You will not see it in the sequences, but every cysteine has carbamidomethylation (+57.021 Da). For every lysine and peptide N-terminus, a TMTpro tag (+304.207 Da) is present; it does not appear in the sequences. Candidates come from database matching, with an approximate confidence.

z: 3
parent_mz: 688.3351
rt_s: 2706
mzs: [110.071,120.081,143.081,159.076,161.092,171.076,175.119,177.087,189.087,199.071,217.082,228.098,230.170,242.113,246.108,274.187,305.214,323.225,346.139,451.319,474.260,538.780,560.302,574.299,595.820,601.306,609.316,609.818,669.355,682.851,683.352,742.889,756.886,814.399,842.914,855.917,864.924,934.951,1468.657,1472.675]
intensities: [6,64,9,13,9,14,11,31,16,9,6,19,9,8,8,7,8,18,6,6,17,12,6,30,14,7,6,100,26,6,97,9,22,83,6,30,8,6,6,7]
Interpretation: HRHPDEAAFFDTASTG, probability 0.99
Modifications: only the fixed ones
Elemental formula: C84[13C]7H132N24[15N]2O29
Theoretical neutral mass: 2061.9829 Da
Error: +0.3 ppm
Matched intensity: 78%
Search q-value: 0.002
Protein match: Fibrinogen alpha chain (FGA, P02671)
Position in protein: 511-526
Explained peaks:
y2: 177.087
b5^2+: 474.260
b6^2+: 538.780
b7^2+: 574.299
b8^2+: 609.818
b9^2+: 683.352
b10^2+: 756.886
b11^2+: 814.399
b12^2+: 864.924
y2-18: 159.076
y3-18: 246.108
b8-17^2+: 601.306
b12-18^2+: 855.917
b14-18^2+: 934.951
internal AA: 143.081
internal ST-28: 161.092
internal ST-18: 171.076
internal ST: 189.087
internal DT-18: 199.071
internal DT: 217.082
immonium H: 110.071
immonium F: 120.081
cleaved tag: 305.214

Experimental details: Species sampled: Homo sapiens. The digesting enzyme was trypsin. Instrument: Orbitrap Exploris 480; fragmentation: HCD.